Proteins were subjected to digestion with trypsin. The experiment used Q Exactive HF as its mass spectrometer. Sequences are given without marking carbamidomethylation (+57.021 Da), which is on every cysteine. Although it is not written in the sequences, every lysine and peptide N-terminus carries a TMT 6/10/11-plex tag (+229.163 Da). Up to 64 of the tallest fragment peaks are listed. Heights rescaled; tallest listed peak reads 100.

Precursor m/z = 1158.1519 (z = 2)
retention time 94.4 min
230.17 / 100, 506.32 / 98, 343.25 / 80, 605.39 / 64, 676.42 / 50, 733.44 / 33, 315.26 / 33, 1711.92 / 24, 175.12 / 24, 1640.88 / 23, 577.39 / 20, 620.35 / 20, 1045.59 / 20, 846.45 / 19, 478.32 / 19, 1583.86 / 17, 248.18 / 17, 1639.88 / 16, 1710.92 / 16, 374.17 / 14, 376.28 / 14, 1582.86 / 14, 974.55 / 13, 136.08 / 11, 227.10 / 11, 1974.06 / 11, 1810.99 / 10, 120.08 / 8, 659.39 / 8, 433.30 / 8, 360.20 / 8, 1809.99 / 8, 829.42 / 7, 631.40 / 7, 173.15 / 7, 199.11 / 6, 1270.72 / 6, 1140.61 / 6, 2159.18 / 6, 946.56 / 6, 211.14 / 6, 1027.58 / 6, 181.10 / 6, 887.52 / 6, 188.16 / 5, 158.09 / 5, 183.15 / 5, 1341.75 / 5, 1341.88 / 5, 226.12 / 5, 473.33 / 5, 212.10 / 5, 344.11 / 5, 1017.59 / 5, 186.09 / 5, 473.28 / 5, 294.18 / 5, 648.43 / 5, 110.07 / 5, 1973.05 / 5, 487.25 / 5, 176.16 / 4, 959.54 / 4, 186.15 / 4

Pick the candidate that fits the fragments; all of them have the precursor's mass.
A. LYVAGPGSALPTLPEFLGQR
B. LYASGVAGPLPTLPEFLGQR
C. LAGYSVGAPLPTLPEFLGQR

A.

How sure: near certain, 99%
Matched peaks:
  175.12 y1
  360.20 y3
  473.28 y4
  620.35 y5
  846.45 y7
  959.54 y8
  1270.72 y11
  1341.75 y12
  1582.86 y15
  1639.88 y16
  1710.92 y17
  1809.99 y18
  1973.05 y19
  343.25 b1
  506.32 b2
  605.39 b3
  676.42 b4
  733.44 b5
  887.52 b7
  974.55 b8
  1045.59 b9
  158.09 y1-NH3
  829.42 y7-NH3
  1140.61 y10-NH3
  1027.58 b9-H2O
  315.26 a1
  478.32 a2
  577.39 a3
  648.43 a4
  946.56 a8
  1017.59 a9
  181.10 int(PT-H2O)
  183.15 int(LP-CO)
  186.09 int(GQ)
  199.11 int(PT)
  211.14 int(LP)
  212.10 int(GPG)
  226.12 int(AGP)
  227.10 int(PE)
  374.17 int(PEF)
  487.25 int(LPEF)
  120.08 F immonium
  136.08 Y immonium
  230.17 tag ion
  1583.86 y15 iso1
  1640.88 y16 iso1
  1711.92 y17 iso1
  1810.99 y18 iso1